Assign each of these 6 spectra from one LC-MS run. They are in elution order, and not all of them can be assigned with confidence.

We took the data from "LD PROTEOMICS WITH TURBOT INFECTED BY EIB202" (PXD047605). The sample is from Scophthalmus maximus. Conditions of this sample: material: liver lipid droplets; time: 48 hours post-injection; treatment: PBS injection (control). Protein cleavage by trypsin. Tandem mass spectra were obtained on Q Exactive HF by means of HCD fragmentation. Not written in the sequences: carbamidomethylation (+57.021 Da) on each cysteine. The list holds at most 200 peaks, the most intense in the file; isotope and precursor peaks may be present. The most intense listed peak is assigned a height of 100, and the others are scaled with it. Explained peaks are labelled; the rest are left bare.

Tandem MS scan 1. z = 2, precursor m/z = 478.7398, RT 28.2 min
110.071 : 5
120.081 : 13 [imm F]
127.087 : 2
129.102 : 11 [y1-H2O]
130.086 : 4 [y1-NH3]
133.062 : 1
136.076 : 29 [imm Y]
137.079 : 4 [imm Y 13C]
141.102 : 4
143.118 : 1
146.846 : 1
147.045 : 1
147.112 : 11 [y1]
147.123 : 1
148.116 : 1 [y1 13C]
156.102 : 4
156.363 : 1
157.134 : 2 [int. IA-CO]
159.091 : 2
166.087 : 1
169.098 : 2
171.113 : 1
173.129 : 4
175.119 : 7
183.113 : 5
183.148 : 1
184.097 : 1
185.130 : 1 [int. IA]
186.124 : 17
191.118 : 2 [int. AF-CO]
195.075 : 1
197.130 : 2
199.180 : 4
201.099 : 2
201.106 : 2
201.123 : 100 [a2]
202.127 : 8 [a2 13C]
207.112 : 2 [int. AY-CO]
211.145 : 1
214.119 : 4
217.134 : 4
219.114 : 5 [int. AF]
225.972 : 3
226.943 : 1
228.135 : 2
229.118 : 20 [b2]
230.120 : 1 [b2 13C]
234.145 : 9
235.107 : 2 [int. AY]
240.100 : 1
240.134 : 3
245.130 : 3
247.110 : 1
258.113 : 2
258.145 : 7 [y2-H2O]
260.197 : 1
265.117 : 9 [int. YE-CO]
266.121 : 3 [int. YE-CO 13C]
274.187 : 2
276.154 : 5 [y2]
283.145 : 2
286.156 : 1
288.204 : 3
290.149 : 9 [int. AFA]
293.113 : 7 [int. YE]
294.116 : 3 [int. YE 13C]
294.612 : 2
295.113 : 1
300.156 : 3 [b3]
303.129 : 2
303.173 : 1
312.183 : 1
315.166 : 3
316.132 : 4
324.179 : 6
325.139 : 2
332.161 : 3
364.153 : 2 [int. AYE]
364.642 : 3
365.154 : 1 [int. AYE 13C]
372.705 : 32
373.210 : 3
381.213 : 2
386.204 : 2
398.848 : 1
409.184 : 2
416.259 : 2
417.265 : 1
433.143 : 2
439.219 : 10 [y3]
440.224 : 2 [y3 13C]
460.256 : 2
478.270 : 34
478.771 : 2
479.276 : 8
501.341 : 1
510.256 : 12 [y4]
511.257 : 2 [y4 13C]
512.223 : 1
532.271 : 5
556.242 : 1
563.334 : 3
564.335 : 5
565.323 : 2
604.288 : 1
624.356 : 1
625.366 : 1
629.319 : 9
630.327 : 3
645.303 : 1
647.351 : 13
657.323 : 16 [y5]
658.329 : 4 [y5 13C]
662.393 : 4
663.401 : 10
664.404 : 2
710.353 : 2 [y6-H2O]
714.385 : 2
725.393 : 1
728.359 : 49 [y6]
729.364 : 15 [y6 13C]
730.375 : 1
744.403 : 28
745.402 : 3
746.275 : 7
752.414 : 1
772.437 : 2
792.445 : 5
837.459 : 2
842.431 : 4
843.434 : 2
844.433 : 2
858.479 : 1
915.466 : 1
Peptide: DIAFAYEK [95%]

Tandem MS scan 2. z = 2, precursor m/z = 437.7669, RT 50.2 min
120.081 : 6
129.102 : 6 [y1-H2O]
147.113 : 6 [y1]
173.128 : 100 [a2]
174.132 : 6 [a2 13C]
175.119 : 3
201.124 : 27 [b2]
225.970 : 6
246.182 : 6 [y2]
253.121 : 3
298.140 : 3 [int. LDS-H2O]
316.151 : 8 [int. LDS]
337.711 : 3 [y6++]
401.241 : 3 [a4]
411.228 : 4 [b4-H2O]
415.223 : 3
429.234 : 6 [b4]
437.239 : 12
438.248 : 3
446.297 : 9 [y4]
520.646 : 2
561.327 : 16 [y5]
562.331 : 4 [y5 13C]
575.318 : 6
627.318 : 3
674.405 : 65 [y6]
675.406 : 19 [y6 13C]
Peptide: SLLDSLVK [90%]

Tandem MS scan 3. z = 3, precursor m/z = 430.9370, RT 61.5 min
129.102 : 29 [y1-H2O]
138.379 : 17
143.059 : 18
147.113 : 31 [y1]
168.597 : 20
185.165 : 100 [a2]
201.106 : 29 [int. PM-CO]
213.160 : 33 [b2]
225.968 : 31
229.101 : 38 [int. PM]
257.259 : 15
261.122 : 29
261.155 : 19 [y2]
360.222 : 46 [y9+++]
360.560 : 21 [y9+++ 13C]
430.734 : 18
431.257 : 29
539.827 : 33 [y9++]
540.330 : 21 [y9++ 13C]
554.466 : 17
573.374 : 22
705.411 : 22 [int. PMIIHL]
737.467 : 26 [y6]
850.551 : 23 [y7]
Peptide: LVPMIIHLLNK [90%]

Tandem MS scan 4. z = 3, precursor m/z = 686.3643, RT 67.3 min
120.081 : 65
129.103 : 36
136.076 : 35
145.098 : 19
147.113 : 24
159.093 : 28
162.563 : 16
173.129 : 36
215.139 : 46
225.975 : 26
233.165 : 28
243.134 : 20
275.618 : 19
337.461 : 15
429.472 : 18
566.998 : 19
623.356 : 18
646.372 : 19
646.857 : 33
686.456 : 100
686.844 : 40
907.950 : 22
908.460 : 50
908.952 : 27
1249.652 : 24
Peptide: none found

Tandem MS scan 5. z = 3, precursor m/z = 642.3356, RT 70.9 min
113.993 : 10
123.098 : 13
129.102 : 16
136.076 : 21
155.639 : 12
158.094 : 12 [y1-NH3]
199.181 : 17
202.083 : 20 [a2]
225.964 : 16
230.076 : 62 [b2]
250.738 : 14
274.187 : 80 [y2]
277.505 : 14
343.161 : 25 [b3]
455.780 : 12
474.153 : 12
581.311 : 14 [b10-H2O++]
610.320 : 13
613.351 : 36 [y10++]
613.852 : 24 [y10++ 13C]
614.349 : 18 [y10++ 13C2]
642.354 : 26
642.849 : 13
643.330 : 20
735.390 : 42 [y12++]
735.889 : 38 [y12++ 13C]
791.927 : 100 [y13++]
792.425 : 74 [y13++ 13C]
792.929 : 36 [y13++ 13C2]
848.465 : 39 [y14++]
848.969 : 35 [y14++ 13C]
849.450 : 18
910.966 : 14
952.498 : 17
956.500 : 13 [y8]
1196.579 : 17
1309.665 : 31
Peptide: NDILEDLRPLIDEDVR [90%]

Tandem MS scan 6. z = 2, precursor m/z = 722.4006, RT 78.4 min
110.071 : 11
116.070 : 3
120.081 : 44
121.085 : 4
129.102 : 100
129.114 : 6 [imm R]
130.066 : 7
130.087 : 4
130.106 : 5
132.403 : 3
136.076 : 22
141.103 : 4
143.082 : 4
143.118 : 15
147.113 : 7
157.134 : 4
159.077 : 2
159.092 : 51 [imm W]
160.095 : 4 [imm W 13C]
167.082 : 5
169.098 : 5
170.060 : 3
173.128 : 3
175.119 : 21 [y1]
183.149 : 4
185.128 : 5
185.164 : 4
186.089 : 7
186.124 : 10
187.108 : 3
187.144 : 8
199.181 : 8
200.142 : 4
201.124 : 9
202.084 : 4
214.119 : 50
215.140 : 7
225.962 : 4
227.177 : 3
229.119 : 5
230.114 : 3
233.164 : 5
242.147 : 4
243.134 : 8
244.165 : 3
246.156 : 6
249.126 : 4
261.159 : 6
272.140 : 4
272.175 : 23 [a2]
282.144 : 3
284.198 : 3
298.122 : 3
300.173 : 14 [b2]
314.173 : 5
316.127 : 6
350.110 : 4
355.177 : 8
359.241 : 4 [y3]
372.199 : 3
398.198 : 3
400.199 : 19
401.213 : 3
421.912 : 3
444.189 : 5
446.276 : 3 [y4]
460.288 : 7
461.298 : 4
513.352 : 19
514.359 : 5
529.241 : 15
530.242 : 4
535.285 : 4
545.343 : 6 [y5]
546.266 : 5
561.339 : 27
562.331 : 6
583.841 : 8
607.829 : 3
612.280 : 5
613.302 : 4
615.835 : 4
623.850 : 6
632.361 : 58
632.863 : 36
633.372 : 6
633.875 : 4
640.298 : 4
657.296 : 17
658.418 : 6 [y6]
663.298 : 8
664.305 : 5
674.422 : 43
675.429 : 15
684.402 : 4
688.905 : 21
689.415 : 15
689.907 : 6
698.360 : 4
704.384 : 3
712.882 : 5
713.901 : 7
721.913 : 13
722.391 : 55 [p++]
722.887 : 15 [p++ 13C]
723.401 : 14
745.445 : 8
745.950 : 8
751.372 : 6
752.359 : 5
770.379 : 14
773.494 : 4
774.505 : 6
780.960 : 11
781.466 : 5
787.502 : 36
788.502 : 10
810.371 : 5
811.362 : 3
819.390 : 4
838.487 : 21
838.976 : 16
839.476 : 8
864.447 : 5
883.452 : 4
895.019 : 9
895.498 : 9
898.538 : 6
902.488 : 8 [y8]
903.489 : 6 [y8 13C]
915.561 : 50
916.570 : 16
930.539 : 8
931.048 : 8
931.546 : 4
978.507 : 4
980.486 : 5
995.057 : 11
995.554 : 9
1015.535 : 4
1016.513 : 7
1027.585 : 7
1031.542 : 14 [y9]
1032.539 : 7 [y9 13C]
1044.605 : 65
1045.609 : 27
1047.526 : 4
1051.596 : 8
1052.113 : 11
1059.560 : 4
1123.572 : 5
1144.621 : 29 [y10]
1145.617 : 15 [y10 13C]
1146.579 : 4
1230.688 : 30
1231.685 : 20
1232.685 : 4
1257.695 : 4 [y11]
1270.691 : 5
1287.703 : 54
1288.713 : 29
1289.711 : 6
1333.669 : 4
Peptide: WLLEDEIVSALR [85%] / something unlisted [15%]